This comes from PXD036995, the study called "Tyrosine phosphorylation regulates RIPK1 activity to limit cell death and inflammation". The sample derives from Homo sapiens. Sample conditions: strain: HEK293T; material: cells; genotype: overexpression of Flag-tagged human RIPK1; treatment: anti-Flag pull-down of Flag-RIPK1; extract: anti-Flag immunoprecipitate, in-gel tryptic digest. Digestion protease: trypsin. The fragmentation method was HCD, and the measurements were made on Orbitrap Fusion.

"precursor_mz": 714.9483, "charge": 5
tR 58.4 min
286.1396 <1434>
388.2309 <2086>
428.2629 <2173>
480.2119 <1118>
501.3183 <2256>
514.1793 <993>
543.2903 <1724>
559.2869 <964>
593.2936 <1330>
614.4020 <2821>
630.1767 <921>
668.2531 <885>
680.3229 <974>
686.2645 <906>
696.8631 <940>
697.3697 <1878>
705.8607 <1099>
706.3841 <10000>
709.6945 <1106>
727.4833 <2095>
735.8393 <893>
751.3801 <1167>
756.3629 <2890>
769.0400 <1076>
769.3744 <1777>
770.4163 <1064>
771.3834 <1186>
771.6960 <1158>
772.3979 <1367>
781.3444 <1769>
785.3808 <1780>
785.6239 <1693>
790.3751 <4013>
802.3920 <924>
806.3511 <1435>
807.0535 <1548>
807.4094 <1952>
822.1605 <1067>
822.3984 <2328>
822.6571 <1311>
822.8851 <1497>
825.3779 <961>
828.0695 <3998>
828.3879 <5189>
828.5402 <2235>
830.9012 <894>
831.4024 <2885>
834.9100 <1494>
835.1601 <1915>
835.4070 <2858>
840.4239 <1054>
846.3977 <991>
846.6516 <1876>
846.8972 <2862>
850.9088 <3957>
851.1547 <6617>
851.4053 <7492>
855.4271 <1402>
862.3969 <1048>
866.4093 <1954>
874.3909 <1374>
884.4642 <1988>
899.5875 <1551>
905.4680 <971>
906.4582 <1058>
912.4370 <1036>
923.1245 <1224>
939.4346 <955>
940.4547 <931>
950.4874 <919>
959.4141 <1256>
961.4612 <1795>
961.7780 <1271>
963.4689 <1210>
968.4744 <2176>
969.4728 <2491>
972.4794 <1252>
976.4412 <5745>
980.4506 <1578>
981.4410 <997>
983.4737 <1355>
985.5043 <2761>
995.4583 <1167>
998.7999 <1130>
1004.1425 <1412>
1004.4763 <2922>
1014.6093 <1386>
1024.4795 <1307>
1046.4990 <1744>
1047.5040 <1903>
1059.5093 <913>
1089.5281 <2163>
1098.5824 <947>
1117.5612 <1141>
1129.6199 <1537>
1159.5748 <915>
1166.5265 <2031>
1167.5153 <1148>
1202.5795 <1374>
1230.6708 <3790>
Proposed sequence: GIDFKEDGNILGH[Carbamidomethyl]KLEYNYNSHNVYIM[Oxidation]ADK, probability 0.50; else GIDFKEDGNILGHK[Carbamidomethyl]LEYNYNSHNVYIM[Oxidation]ADK, probability 0.20; else anything else, probability 0.30
Positional isomers that this scan does not fully resolve.
Precursor neutral mass: 3569.705 Da
Annotated peaks (best match):
b3 286.1396
y4 480.2119
b5-H2O 543.2903
y5 593.2936
y12++ 735.8393
y6 756.3629
y19+++ 790.3751
b21+++ 822.3984
y20+++ 828.0695
y7 855.4271
b8 862.3969
y14++ 874.3909
b9-NH3 959.4141
y8 969.4728
b9 976.4412
y16++ 995.4583
y25+++ 1004.1425
y25+++ 13C 1004.4763
y17++ 1059.5093
b10 1089.5281